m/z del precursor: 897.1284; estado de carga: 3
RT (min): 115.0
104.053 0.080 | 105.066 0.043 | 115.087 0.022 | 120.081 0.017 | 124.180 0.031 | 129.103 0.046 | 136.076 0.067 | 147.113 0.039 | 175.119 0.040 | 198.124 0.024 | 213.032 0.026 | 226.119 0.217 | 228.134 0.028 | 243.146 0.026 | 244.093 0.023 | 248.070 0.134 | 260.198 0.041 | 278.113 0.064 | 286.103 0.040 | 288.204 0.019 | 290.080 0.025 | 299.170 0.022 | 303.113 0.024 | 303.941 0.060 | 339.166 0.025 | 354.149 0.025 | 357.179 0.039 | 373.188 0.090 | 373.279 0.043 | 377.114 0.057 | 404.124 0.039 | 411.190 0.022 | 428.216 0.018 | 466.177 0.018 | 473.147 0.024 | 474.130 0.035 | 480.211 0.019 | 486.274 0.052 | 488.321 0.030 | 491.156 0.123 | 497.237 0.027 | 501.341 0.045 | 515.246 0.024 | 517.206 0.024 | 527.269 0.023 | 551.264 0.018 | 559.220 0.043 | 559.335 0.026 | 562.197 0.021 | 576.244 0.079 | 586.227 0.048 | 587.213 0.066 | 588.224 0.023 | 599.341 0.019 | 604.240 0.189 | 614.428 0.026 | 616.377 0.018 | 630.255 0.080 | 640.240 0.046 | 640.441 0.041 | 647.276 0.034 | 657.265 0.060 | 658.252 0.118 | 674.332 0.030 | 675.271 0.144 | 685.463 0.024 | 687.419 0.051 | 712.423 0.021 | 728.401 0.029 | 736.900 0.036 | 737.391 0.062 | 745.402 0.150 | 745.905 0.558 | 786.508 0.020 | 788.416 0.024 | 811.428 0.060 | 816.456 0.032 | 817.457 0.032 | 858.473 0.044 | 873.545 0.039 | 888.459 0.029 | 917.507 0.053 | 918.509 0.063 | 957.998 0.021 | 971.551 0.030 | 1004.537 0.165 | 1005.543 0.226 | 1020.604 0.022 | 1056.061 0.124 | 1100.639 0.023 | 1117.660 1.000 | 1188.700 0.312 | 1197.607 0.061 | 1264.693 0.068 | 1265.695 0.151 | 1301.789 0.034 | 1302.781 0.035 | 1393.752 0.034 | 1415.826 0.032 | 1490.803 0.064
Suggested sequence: YNMGLPVDFDQYNELHLPAVILK (prob. 90%)
Molecular formula: C125H189N29O35S
Error: +0.4 ppm
Share of listed intensity explained: 10%
Bond coverage: 8 of 22
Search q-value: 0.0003
Species: Mus musculus
Observed mass: 2688.363 Da
Order not shown by the fragments: Y1-N2, M3-G4, P6-V7, D8-L17, P18-V20
Fragment matches: 104.053 = imm(M), 120.081 = imm(F), 129.103 = y1-H2O, 136.076 = imm(Y), 147.113 = y1, 260.198 = y2, 278.113 = b2, 373.279 = y3, 466.177 = b4, 640.441 = y6, 873.545 = y8-NH3, 957.998 = y16++, 1056.061 = y18++, 1197.607 = y21-H2O++
Likely interfering peptide: SC(cam)ENLAPFSTALQLLK (2+, m/z 896.47): 248.070 = b2, 377.114 = b3, 491.156 = b4, 501.341 = y4, 604.240 = b5, 614.428 = y5, 685.463 = y6, 786.508 = y7, 1020.604 = y9, 1117.660 = y10, 1188.700 = y11, 1301.789 = y12, 1415.826 = y13

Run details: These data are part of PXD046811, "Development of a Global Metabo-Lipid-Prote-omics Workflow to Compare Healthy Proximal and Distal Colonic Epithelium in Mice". Sample from Mus musculus. Recorded for this sample: genotype: wild type; health: healthy. Digest: trypsin. The fragmentation method was HCD, and the measurements were made on Q Exactive HF-X.